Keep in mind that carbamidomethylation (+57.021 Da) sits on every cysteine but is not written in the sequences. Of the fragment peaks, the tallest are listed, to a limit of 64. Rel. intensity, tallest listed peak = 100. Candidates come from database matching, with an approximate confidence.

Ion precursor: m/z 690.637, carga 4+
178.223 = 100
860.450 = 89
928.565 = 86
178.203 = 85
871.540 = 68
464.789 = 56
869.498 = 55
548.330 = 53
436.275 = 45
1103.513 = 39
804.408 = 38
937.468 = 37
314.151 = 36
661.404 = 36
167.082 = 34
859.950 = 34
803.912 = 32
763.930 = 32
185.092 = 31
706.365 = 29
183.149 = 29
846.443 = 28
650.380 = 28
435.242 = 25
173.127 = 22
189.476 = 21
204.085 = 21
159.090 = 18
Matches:
1. IYHSHIDAPKDIASGLIGPLIICKK | highly likely, 90%
Matched intensity: 36%
Backbone bonds with an ion: 7 of 24
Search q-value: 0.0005
Precursor neutral mass: 2758.519 Da
Order not shown by the fragments: I1-A8, P9-L16, P19-L20, C23-K25
Matched peaks:
- y3, 435.242
- y7^2, 436.275
- y8^2, 464.789
- y4, 548.330
- y5, 661.404
- b16^2, 859.950
- y7, 871.540
- y8, 928.565
- b8, 937.468

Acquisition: Sample from Macaca mulatta. The sample: material: depleted plasma; health: cortical injury of primary motor cortex; time: 14 days after injury (before second infusion). Proteolytic enzyme: trypsin. Note that the data were acquired on Orbitrap Fusion Lumos with HCD fragmentation.